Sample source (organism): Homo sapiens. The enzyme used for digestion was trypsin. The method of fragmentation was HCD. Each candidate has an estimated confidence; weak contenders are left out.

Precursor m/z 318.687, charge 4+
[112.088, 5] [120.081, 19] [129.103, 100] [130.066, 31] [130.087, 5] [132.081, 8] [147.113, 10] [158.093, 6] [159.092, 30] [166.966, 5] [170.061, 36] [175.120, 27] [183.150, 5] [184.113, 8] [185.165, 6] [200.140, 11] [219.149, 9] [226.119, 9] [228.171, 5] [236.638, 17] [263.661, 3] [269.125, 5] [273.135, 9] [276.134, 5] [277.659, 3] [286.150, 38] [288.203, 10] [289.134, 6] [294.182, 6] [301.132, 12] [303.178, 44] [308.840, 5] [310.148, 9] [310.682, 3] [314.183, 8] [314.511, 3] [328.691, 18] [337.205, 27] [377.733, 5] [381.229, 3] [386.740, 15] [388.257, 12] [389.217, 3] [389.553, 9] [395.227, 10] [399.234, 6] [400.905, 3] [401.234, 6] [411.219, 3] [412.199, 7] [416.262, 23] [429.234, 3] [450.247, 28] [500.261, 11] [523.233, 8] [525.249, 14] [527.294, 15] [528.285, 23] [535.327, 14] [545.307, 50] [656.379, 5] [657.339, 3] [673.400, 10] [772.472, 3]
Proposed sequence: AKNWVKELQR (0.99)
Modified residues: none
Chemical formula: C57H94N18O15
Theoretical neutral mass: 1270.7146 Da
Precursor neutral mass: 1270.719 Da
Residues the ladder does not order: none
Fragment annotation: 175.120 is y1 | 303.178 is y2 | 416.262 is y3 | 545.307 is y4 | 673.400 is y5 | 337.205 is y5^2+ | 772.472 is y6 | 386.740 is y6^2+ | 400.905 is y9^3+ | 200.140 is b2 | 314.183 is b3 | 500.261 is b4 | 158.093 is y1-NH3 | 286.150 is y2-NH3 | 399.234 is y3-NH3 | 527.294 is y4-H2O | 528.285 is y4-NH3 | 656.379 is y5-NH3 | 328.691 is y5-NH3^2+ | 377.733 is y6-H2O^2+ | 228.171 is int. VK | 273.135 is int. NW-CO | 301.132 is int. NW | 112.088 is imm. R-NH3 | 159.092 is imm. W